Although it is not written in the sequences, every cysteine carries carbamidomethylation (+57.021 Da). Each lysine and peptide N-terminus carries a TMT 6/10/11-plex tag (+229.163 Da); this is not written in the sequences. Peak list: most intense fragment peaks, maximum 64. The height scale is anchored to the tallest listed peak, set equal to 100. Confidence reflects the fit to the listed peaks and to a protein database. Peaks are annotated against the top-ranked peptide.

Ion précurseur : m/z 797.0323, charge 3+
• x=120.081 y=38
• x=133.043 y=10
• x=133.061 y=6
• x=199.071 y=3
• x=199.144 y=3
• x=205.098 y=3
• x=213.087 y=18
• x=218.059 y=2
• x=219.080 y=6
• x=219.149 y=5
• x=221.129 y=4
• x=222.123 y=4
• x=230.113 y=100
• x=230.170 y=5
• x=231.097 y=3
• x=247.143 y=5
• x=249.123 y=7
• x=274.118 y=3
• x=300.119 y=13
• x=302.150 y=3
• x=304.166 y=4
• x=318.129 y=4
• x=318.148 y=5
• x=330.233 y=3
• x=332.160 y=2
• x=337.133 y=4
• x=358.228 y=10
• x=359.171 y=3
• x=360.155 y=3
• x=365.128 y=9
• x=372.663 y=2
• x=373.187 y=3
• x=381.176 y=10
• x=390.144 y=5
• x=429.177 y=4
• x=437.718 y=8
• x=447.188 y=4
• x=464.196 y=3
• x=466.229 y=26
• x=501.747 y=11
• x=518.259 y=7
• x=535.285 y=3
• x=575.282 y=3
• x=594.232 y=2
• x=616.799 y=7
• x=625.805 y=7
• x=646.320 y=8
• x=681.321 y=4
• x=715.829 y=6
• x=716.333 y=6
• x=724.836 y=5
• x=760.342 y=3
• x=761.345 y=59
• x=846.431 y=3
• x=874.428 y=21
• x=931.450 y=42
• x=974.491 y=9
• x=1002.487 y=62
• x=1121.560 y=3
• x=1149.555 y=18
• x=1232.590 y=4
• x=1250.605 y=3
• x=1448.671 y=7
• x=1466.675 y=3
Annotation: y1+ = 133.061 | y2+ = 230.113 | y3+ = 390.144 | y5+ = 594.232 | b1+ = 358.228 | b2+ = 518.259 | b3+ = 646.320 | b4+ = 761.345 | b5+ = 874.428 | b6+ = 931.450 | b7+ = 1002.487 | b8+ = 1149.555 | b9+ = 1250.605 | b11+ = 1466.675 | y2-NH3+ = 213.087 | b9-H2O+ = 1232.590 | b11-H2O+ = 1448.671 | a1+ = 330.233 | a5+ = 846.431 | a7+ = 974.491 | a8+ = 1121.560 | internal VV = 199.144 | internal FG = 205.098 | internal GC = 218.059 | internal SM = 219.080 | internal VF-CO = 219.149 | internal FT-CO = 221.129 | internal TE = 231.097 | internal VF = 247.143 | internal FT = 249.123 | internal TES-H2O = 300.119 | internal VFG = 304.166 | internal TES = 318.129 | internal SMV = 318.148 | internal FGC = 365.128 | internal ESMV = 447.188 | internal VFGC = 464.196 | immonium F = 120.081 | immonium C(cam) = 133.043 | intact tag = 230.170
Best match: QCQDLGAFTESMVVFGCPN
Certainty: almost certain
Alternative assignments: -
PTMs: only the fixed ones; Calculated mass: 2388.0751 Da; Intensity explained: 80%; Measured neutral mass: 2388.075 Da; Residues the ladder does not order: E10-S11, M12-V14, F15-G16

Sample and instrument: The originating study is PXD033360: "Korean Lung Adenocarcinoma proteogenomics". Species of origin: Homo sapiens. Sample details: material: lung tissue; clinical group: never-smoker lung adenocarcinoma without EGFR or ALK alteration; extract: tryptic peptides, high-pH reversed-phase fraction, global proteome; fraction: 14. Digestion of the proteins employed trypsin. Acquisition: HCD on Q Exactive.